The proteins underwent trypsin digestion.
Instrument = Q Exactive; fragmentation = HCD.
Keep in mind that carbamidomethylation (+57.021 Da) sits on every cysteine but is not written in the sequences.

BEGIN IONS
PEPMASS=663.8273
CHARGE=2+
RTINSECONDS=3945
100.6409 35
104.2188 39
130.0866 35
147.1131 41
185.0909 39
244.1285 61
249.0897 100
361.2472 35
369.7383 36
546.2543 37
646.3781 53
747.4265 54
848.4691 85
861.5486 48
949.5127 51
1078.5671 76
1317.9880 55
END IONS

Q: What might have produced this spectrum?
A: M(ox)TETTTGEVTLK
P(correct): 99%

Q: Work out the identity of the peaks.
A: {"249.0897": "b2", "848.4691": "y8", "1078.5671": "y10", "747.4265": "y7", "646.3781": "y6", "949.5127": "y9", "147.1131": "y1", "185.0909": "b2-CH4SO", "361.2472": "y3", "130.0866": "y1-NH3"}

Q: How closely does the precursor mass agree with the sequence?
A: The calculated m/z is 663.8265, so the error is +1.2 ppm.

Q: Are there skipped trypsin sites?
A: Missed sites: 0.

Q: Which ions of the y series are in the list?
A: y1, y3, y6, y7, y8, y9 and y10.

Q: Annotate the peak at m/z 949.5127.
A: It is y9 at m/z 949.5127: the last 9 residues (TTTGEVTLK), charge 1+.